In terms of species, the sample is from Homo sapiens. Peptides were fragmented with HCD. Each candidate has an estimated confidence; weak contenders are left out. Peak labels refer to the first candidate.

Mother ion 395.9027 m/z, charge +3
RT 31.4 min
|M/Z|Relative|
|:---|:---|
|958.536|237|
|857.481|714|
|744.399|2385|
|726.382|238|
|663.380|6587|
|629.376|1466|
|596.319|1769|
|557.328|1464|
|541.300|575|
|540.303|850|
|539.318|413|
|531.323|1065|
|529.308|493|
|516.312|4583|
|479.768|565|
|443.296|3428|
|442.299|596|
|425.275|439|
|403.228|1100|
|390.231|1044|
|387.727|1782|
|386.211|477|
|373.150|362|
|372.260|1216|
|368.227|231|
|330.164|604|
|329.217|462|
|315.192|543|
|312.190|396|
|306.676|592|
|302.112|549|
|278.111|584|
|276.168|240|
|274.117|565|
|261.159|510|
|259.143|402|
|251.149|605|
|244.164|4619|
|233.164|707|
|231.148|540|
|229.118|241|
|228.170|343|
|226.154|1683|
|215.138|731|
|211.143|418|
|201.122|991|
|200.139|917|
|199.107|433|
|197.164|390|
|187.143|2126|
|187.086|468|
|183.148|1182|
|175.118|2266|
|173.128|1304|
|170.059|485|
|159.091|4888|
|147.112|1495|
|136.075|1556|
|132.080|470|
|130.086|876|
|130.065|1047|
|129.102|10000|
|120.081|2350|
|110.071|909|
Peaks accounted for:
y(1): 147.112
y(2): 244.164
y(3): 372.260
y(4): 443.296
y(5): 629.376
y(5)²⁺: 315.192
y(6): 744.399
y(7): 857.481
y(8): 958.536
y(8)²⁺: 479.768
y(9)²⁺: 529.308
b(2): 228.170
b(3): 329.217
b(4): 442.299
b(5): 557.328
y(1)-H2O: 129.102
y(1)-NH3: 130.086
y(2)-H2O: 226.154
y(5)-NH3²⁺: 306.676
b(2)-NH3: 211.143
b(3)-NH3: 312.190
b(4)-NH3: 425.275
b(5)-H2O: 539.318
b(5)-NH3: 540.303
b(6)-NH3: 726.382
prec-NH3³⁺: 390.231
int. TLD: 330.164
int. DWA: 373.150
Imm-W: 159.091
Rank 1: KVTLDWAKPK (firm)
Formula: C56H92N14O14
Error: -4.6 ppm
Residues whose order the peaks leave open: none